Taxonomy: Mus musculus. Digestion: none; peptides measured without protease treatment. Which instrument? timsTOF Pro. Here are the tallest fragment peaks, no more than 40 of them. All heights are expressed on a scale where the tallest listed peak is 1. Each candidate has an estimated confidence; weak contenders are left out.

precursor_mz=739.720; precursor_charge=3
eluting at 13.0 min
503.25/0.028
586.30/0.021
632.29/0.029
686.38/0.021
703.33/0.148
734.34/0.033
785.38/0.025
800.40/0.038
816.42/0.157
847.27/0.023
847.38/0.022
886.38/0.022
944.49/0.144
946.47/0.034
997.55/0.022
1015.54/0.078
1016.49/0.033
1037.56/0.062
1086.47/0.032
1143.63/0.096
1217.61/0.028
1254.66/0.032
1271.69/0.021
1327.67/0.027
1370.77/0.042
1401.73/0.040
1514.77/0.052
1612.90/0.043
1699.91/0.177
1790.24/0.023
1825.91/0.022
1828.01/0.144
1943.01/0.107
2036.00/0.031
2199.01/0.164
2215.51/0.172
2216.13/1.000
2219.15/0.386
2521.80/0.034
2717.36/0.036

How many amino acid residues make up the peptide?
19 residues long.

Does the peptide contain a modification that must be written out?
Yes, the following: acetylation on the N-terminus.

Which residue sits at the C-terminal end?
R, arginine.

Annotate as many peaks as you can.
y4 (503.25), y5 +E (632.29), y6 +A (703.33), y7 +L (816.42), y8 +K (944.49), y9 +A (1015.54), y10 +K (1143.63), y11 +Q (1271.69), y12 +V (1370.77), y14 +EL (1612.90), y15 +S (1699.91), y16 +K (1828.01), y17 +D (1943.01), y18++ +M (1037.56), b7 (847.38), b12 (1401.73), y9-H2O (997.55), y11-NH3 (1254.66), b16-NH3 (1825.91)

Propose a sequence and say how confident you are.
(+42.01)-TMDKSELVQKAKLAEQAER (0.99)

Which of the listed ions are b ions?
b7 and b12.